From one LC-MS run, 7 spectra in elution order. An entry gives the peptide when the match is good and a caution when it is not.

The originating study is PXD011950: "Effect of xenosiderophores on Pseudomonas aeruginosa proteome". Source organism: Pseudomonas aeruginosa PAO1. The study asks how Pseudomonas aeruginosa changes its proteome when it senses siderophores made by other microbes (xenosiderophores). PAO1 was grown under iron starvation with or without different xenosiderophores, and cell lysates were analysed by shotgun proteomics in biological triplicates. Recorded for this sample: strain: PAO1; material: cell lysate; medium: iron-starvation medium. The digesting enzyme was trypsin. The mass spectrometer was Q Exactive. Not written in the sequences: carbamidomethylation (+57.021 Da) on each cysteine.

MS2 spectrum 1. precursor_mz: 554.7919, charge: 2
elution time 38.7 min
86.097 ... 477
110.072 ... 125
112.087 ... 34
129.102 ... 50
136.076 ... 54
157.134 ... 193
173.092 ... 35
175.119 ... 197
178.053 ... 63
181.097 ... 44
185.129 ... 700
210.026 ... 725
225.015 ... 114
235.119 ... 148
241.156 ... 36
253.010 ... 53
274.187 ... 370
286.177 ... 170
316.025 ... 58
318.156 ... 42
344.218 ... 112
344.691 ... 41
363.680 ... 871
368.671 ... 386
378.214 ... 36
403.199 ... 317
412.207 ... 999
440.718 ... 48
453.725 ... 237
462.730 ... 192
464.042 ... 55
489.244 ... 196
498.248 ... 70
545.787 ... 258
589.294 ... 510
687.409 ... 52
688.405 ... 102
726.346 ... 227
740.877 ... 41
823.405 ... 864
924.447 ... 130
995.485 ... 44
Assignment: IATPHGEEVR [0.99]
Modifications: none; Elemental formula: C47H77N15O16; Error: +1.8 ppm
What each peak is: 175.119 is y1, 274.187 is y2, 589.294 is y5, 726.346 is y6, 363.680 is y6^2, 823.405 is y7, 412.207 is y7^2, 924.447 is y8, 462.730 is y8^2, 995.485 is y9, 498.248 is y9^2, 185.129 is b2, 286.177 is b3, 403.199 is y7-18^2, 453.725 is y8-18^2, 489.244 is y9-18^2, 157.134 is a2, 545.787 is p-18^2, 173.092 is AT internal, 235.119 is PH internal, 86.097 is L/I immonium, 110.072 is H immonium, 112.087 is R-17 immonium

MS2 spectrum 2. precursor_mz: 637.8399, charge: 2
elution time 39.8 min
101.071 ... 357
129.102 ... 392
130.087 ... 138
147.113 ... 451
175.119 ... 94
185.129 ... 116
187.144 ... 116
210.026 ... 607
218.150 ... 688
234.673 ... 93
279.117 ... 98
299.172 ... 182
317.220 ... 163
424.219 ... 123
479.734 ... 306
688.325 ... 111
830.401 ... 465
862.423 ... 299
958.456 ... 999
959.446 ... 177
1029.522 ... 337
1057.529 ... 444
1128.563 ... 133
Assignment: TLSRDDAAQVAK [0.90]
Modifications: none; Elemental formula: C52H91N17O20; Error: +2.1 ppm
What each peak is: 147.113 is y1, 218.150 is y2, 317.220 is y3, 688.325 is b6, 830.401 is b8, 958.456 is b9, 479.734 is b9^2, 1057.529 is b10, 1128.563 is b11, 129.102 is y1-18, 130.087 is y1-17, 187.144 is a2, 299.172 is AQV internal, 101.071 is Q immonium

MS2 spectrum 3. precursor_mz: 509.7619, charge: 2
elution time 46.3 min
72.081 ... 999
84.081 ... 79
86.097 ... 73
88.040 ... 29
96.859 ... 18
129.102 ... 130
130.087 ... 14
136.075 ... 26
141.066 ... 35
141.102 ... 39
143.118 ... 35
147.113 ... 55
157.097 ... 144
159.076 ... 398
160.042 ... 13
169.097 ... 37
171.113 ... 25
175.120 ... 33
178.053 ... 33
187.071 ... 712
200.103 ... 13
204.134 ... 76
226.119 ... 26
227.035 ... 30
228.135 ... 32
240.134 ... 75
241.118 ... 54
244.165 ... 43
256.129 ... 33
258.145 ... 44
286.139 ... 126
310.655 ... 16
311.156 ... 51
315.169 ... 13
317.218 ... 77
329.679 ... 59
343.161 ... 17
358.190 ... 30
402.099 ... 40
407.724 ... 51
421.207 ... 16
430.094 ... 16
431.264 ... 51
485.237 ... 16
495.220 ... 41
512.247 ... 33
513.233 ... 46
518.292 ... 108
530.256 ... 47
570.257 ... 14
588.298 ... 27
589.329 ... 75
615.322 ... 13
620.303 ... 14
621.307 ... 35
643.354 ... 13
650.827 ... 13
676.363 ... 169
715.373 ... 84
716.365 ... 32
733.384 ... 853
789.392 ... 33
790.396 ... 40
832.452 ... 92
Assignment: DAVGSASNLGK [0.99]
Modifications: none; Elemental formula: C41H71N13O17; Error: +0.2 ppm
What each peak is: 147.113 is y1, 204.134 is y2, 317.218 is y3, 431.264 is y4, 518.292 is y5, 589.329 is y6, 676.363 is y7, 733.384 is y8, 832.452 is y9, 187.071 is b2, 286.139 is b3, 343.161 is b4, 129.102 is y1-18, 130.087 is y1-17, 329.679 is y7-18^2, 715.373 is y8-18, 358.190 is y8-18^2, 407.724 is y9-18^2, 570.257 is b7-18, 88.040 is a1, 159.076 is a2, 258.145 is a3, 315.169 is a4, 143.118 is AV-28 internal, 157.097 is VG internal, 171.113 is AV internal, 228.135 is NL internal, 72.081 is V immonium, 84.081 is K-17 immonium, 86.097 is L/I immonium

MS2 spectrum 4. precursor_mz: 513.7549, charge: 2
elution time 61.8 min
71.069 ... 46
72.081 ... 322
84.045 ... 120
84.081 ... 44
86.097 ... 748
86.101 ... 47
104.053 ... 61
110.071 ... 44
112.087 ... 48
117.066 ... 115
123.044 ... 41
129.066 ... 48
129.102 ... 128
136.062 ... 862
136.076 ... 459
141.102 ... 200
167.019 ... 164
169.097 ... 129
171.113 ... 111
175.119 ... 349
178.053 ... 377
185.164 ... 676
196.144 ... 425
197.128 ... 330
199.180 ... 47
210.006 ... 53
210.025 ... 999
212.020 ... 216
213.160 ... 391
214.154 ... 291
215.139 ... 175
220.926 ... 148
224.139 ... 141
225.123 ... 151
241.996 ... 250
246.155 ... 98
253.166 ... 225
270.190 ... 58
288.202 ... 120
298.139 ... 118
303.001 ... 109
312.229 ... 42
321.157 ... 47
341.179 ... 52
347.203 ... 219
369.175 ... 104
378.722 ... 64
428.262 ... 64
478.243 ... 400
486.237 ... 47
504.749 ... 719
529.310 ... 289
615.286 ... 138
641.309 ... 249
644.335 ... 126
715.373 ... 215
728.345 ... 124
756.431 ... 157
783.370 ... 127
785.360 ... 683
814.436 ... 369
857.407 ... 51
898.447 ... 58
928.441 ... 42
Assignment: QLGSYMTAR [0.99]
Modifications: none; Elemental formula: C43H71N13O14S; Error: -1.1 ppm
What each peak is: 175.119 is y1, 246.155 is y2, 347.203 is y3, 478.243 is y4, 641.309 is y5, 321.157 is y5^2, 728.345 is y6, 785.360 is y7, 898.447 is y8, 224.139 is b2-18, 225.123 is b2-17, 369.175 is b4-17, 214.154 is a2, 504.749 is p-18^2, 84.045 is Q-17 immonium, 86.097 is L/I immonium, 104.053 is M immonium, 112.087 is R-17 immonium, 136.076 is Y immonium

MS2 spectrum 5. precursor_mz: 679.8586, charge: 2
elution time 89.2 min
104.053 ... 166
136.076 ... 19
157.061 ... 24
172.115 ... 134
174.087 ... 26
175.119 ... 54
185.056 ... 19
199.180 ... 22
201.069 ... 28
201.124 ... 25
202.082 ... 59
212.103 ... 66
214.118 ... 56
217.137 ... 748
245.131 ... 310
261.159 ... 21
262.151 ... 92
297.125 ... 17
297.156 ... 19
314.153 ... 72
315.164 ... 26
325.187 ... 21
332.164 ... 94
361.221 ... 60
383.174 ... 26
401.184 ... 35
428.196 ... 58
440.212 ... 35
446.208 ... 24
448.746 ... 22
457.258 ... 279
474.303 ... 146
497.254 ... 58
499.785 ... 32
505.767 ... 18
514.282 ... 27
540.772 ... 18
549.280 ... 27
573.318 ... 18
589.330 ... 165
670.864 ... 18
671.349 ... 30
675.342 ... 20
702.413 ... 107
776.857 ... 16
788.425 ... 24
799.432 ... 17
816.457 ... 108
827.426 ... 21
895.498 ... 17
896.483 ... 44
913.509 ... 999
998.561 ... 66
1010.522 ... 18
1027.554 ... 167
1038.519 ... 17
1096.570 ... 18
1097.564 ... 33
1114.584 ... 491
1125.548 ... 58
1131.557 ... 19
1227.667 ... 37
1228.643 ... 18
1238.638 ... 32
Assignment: MLSNPNLDLVSR [0.99]
Modifications: none; Elemental formula: C57H99N17O19S; Error: +0.2 ppm
What each peak is: 175.119 is y1, 262.151 is y2, 361.221 is y3, 474.303 is y4, 589.330 is y5, 702.413 is y6, 816.457 is y7, 913.509 is y8, 457.258 is y8^2, 1027.554 is y9, 514.282 is y9^2, 1114.584 is y10, 1227.667 is y11, 245.131 is b2, 332.164 is b3, 446.208 is b4, 1097.564 is b10, 799.432 is y7-17, 895.498 is y8-18, 896.483 is y8-17, 448.746 is y8-17^2, 1010.522 is y9-17, 505.767 is y9-17^2, 1096.570 is y10-18, 549.280 is y10-17^2, 314.153 is b3-18, 428.196 is b4-18, 217.137 is a2, 671.349 is p-17^2, 174.087 is SN-28 internal, 201.124 is LS internal, 202.082 is SN internal, 212.103 is NP internal, 297.156 is LSN-18 internal, 315.164 is LSN internal, 325.187 is PNL internal, 440.212 is PNLD internal, 104.053 is M immonium

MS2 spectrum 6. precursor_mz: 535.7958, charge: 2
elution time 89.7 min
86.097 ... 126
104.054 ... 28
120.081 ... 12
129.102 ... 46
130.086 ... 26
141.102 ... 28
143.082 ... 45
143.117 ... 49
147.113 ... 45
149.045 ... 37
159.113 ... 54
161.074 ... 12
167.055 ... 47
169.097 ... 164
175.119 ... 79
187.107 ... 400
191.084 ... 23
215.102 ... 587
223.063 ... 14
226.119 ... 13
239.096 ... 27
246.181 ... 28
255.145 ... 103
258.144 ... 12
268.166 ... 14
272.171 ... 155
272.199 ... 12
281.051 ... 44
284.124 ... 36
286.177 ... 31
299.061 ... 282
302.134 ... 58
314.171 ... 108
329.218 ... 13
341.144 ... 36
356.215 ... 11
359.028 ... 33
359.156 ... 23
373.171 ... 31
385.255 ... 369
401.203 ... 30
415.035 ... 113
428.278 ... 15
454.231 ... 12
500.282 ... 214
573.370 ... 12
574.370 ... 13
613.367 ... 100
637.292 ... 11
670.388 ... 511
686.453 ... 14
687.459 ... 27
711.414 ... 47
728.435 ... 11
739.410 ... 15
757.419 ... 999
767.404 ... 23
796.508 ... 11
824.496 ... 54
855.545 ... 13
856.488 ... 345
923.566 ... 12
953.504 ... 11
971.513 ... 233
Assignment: VDVSGLDLPR [0.50]; else VDVSGLDIPR [0.50]
What each peak is, taking the likeliest candidate: 175.119 is y1, 272.171 is y2, 385.255 is y3, 500.282 is y4, 613.367 is y5, 670.388 is y6, 757.419 is y7, 856.488 is y8, 971.513 is y9, 215.102 is b2, 314.171 is b3, 401.203 is b4, 255.145 is y2-17, 739.410 is y7-18, 953.504 is y9-18, 187.107 is a2, 286.177 is a3, 258.144 is SGL internal, 284.124 is DVS-18 internal, 302.134 is DVS internal, 359.156 is DVSG internal, 373.171 is SGLD internal, 86.097 is L/I immonium

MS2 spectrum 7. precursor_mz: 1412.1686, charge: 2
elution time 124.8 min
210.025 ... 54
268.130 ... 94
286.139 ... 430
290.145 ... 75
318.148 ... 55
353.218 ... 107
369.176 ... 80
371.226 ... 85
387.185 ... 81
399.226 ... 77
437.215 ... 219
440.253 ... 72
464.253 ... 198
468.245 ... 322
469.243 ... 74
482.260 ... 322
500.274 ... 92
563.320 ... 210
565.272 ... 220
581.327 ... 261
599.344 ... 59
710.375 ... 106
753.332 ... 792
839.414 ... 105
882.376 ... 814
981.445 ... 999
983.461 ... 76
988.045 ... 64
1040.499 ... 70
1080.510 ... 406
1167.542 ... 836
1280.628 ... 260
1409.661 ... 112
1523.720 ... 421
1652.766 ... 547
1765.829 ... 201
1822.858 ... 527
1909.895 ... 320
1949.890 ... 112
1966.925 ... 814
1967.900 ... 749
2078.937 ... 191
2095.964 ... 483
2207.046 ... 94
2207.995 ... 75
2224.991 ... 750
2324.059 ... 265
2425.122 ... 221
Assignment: EGVITVEEGSGLENELSVVEGMQFDR [0.99]
Modifications: none; Elemental formula: C119H191N31O46S; Error: -1.9 ppm
What each peak is: 290.145 is y2, 437.215 is y3, 565.272 is y4, 753.332 is y6, 882.376 is y7, 981.445 is y8, 1080.510 is y9, 1167.542 is y10, 1280.628 is y11, 1409.661 is y12, 1523.720 is y13, 1652.766 is y14, 1765.829 is y15, 1822.858 is y16, 1909.895 is y17, 1966.925 is y18, 2095.964 is y19, 2224.991 is y20, 2324.059 is y21, 2425.122 is y22, 286.139 is b3, 399.226 is b4, 500.274 is b5, 599.344 is b6, 1949.890 is y18-17, 2078.937 is y19-17, 2207.995 is y20-17, 268.130 is b3-18, 482.260 is b5-18, 581.327 is b6-18, 710.375 is b7-18, 839.414 is b8-18, 983.461 is b10-18, 1040.499 is b11-18, 371.226 is a4, 387.185 is SGLE internal